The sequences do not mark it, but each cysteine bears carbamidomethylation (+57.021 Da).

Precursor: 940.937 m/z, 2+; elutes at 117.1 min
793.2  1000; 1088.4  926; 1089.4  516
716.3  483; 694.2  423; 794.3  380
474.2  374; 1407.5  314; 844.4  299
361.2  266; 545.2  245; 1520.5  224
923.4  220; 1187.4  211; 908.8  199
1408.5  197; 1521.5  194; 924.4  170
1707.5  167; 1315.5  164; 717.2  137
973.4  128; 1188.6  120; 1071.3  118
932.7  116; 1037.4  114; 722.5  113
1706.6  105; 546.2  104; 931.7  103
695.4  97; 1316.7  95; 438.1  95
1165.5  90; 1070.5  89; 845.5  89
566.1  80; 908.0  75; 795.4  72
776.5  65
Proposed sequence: (pyro)-QYYQQVDEQGNALWR
Confidence: 99%
Modifications: cyclisation to pyroglutamate on the N-terminus
Calculated monoisotopic mass: 1879.8489 Da
Source protein: Oxygen-independent coproporphyrinogen III oxidase (hemN, P32131)
Precursor neutral mass: 1879.859 Da
Fragment ions:
793.2  1000 (b6); 1088.4  926 (y9); 1089.4  516 (y9 isotope)
716.3  483 (y6); 694.2  423 (b5); 794.3  380 (b6 isotope)
474.2  374 (y3); 1407.5  314 (b12); 844.4  299 (y7)
361.2  266 (y2); 545.2  245 (y4); 1520.5  224 (b13)
923.4  220 (n/a); 1187.4  211 (y10); 908.8  199 (n/a)
1408.5  197 (b12 isotope); 1521.5  194 (b13 isotope); 924.4  170 (n/a)
1707.5  167 (n/a); 1315.5  164 (y11); 717.2  137 (y6 isotope)
973.4  128 (y8); 1188.6  120 (y10 isotope); 1071.3  118 (y9-NH3)
932.7  116 (precursor-NH3^2); 1037.4  114 (b8); 722.5  113 (y12^2)
1706.6  105 (b14); 546.2  104 (y4 isotope); 931.7  103 (precursor-H2O^2)
695.4  97 (n/a); 1316.7  95 (y11 isotope); 438.1  95 (b3)
1165.5  90 (b9); 1070.5  89 (y9-H2O); 845.5  89 (y7 isotope)
566.1  80 (b4); 908.0  75 (n/a); 795.4  72 (n/a)
776.5  65 (n/a)

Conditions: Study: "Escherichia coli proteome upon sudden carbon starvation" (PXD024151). Sampled organism(s): Escherichia coli. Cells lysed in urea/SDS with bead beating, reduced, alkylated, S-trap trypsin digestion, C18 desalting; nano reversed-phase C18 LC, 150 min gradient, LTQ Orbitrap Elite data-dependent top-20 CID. Digestion: trypsin. Note that the data were acquired on LTQ Orbitrap Elite with CID fragmentation. Low-resolution MS/MS; allow 0.5 m/z on fragment masses.